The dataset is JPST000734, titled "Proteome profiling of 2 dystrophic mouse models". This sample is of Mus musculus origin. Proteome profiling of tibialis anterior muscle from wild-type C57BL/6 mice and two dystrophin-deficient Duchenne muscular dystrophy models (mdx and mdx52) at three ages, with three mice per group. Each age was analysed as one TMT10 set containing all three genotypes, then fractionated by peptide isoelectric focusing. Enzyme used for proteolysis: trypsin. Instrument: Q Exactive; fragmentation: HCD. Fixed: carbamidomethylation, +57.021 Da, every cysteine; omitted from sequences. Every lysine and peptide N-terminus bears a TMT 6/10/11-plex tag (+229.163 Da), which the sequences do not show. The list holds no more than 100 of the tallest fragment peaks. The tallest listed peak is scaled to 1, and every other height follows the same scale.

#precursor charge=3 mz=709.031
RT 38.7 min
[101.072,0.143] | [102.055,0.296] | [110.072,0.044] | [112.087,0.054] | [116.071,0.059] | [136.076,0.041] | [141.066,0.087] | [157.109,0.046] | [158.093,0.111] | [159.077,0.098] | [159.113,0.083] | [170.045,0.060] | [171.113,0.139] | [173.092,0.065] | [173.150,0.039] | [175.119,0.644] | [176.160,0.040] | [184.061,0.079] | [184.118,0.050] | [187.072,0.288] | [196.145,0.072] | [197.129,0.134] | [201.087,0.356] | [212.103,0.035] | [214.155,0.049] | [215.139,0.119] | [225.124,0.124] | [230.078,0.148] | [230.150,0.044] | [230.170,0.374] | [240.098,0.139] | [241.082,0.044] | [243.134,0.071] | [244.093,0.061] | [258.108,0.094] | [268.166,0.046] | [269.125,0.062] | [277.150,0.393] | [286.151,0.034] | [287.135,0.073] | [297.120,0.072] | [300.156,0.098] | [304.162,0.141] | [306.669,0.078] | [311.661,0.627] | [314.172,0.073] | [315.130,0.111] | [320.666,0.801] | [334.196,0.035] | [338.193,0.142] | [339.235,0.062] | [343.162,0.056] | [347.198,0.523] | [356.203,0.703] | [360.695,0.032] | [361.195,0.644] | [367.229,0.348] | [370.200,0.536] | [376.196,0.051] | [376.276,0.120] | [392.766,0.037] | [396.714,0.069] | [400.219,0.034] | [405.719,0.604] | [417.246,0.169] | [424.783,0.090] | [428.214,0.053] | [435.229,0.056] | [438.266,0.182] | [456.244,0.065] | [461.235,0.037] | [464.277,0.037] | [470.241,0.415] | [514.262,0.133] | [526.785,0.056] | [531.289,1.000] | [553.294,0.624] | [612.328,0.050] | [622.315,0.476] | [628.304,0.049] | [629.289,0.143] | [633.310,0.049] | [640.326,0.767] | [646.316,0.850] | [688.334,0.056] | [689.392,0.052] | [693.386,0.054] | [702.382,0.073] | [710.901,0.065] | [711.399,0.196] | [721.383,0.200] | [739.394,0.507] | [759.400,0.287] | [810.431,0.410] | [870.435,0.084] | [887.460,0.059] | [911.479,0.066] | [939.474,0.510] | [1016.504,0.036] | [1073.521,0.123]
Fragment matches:
- y1+, 175.119
- y2+, 304.162
- y3+, 417.246
- y4+, 531.289
- y5+, 646.316
- y6+, 759.400
- y7+, 887.460
- y8+, 1016.504
- y9+, 1073.521
- b1+, 367.229
- b1++, 184.118
- b2+, 438.266
- b3+, 553.294
- b3++, 277.150
- b4+, 640.326
- b4++, 320.666
- b5+, 739.394
- b5++, 370.200
- b6+, 810.431
- b6++, 405.719
- b7+, 939.474
- b7++, 470.241
- b8++, 526.785
- y1-H2O+, 157.109
- y1-NH3+, 158.093
- y2-H2O+, 286.151
- y2-NH3+, 287.135
- y3-NH3+, 400.219
- y4-NH3+, 514.262
- y5-H2O+, 628.304
- y5-NH3+, 629.289
- y7-NH3+, 870.435
- y7-H2O++, 435.229
- b4-H2O+, 622.315
- b4-H2O++, 311.661
- b5-H2O+, 721.383
- b5-H2O++, 361.195
- b6-H2O++, 396.714
- b7-H2O++, 461.235
- a1+, 339.235
- a4+, 612.328
- a5+, 711.399
- a7+, 911.479
- AD-CO internal, 159.077
- VA internal, 171.113
- AE-CO internal, 173.092
- AD internal, 187.072
- AE internal, 201.087
- EL-CO internal, 215.139
- EL-H2O internal, 225.124
- DN internal, 230.078
- EQ-H2O internal, 240.098
- EL internal, 243.134
- EQ internal, 258.108
- GEQ-H2O internal, 297.120
- VAE internal, 300.156
- AEL internal, 314.172
- GEQ internal, 315.130
- IDN internal, 343.162
- LGEQ internal, 428.214
- IDNL internal, 456.244
- Imm-Q, 101.072
- Imm-E, 102.055
- Imm-H, 110.072
- Imm-R-NH3, 112.087
- tag ion, 230.170
First choice: HADSVAELGEQIDNLQ[Deamidated]R (99%)
Modified residues: deamidation on Q16
Explained intensity: 83%
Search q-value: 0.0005
Measured neutral mass: 2124.071 Da